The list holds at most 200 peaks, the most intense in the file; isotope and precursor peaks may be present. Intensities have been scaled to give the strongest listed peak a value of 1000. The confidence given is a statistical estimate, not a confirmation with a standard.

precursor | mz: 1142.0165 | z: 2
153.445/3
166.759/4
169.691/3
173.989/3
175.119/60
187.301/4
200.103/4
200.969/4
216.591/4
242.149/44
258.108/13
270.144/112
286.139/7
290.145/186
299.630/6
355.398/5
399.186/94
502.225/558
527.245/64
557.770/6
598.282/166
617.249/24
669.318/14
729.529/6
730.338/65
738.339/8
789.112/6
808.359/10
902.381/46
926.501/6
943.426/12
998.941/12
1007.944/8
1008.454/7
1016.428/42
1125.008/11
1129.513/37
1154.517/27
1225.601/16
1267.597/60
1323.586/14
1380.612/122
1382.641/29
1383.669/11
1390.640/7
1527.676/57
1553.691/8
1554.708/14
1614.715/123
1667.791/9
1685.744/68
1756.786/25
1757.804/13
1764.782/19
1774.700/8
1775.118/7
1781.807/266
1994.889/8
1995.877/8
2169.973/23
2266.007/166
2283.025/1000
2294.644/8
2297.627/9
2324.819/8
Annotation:
y1 +R	175.119
y2 +D	290.145
y4 +PD	502.225
y5 +D	617.249
y6 +L	730.338
y8 +GD	902.381
y9 +N	1016.428
y10 +L	1129.513
y12 +GH	1323.586
y13 +G	1380.612
y14 +F	1527.676
y15 +S	1614.715
y16 +A	1685.744
y17 +A	1756.786
y21	2169.973
b3 +(ac)-AGV	270.144
b4 +E	399.186
b5 +Q	527.245
b6 +A	598.282
b7 +A	669.318
b12	1154.517
b13 +L	1267.597
b16 +NGD	1553.691
b18 +LD	1781.807
y19-NH3++	998.941
b8-H2O	738.339
b18-NH3	1764.782
a3	242.149
precursor	2283.025
internal-QA	200.103
internal-EQ	258.108
internal-GVE	286.139
y17 13C	1757.804
Candidate: (ac)-AGVEQAASFGGHLNGDLDPDDR (99%)
PTMs: acetylation on the N-terminus; Error: -0.7 ppm; Intensity explained: 89%; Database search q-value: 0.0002; Protein: Methionine aminopeptidase 2 (Metap2, O08663); Residues: 2-23; Stretches of unproven order: G2-V3, G11-H12, G15-D16, P19-D20

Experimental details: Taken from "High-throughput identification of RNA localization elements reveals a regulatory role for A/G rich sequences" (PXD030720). The sample comes from Mus musculus. The sample: material: RNA pull-down eluate from differentiated neuronal cell lysate; extract: desthiobiotinylated RNA affinity purification. Protease: trypsin. Data acquired on Q Exactive HF. Fragment m/z values are singly charged equivalents where a charge could be assigned, and as recorded otherwise.